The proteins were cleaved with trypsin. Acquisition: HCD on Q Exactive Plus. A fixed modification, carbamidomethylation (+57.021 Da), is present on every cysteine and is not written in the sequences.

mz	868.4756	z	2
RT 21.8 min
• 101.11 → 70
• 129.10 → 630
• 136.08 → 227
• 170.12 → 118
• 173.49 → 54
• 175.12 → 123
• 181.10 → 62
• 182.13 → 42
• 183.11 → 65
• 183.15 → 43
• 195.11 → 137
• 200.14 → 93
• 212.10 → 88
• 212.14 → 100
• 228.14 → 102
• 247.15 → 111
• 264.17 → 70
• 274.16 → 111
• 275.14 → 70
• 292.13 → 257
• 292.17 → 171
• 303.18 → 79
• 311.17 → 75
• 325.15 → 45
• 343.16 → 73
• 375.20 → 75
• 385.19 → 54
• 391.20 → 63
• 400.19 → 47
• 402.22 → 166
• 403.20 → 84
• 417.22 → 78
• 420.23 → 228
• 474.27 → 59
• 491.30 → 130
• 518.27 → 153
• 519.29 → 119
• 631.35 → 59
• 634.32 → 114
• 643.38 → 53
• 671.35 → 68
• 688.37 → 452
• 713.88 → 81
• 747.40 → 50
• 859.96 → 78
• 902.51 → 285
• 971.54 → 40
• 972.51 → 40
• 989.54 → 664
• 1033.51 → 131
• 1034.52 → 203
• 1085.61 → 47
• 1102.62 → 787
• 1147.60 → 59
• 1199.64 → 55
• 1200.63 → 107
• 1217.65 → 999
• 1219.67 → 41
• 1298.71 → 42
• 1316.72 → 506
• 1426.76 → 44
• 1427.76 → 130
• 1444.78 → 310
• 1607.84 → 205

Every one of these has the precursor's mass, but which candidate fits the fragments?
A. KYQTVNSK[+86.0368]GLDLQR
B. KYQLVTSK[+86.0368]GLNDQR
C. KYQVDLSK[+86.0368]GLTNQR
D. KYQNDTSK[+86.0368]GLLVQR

The answer is KYQVDLSK[+86.0368]GLTNQR, option C.

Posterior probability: 90%
Fragment annotation:
1217.65 → y10
1102.62 → y9
989.54 → y8
1316.72 → y11
688.37 → y6
1444.78 → y12
902.51 → y7
292.13 → int(YQ)
420.23 → b3
136.08 → imm Y
1607.84 → y13
292.17 → b2
402.22 → b3-H2O
518.27 → y4
491.30 → a4
1427.76 → y12-NH3
175.12 → y1
519.29 → b4
634.32 → b5
274.16 → b2-H2O
1200.63 → y10-NH3
228.14 → int(QV)
200.14 → int(QV-CO)
403.20 → b3-NH3
713.88 → y12-H2O 2+
303.18 → y2
859.96 → p-NH3 2+
417.22 → y3
343.16 → int(QVD)
101.11 → a1
275.14 → b2-NH3
264.17 → a2
671.35 → y6-NH3
391.20 → int(YQV)
631.35 → y5
1199.64 → y10-H2O
747.40 → b6
400.19 → y3-NH3
1426.76 → y12-H2O
1298.71 → y11-H2O
971.54 → y8-H2O
972.51 → y8-NH3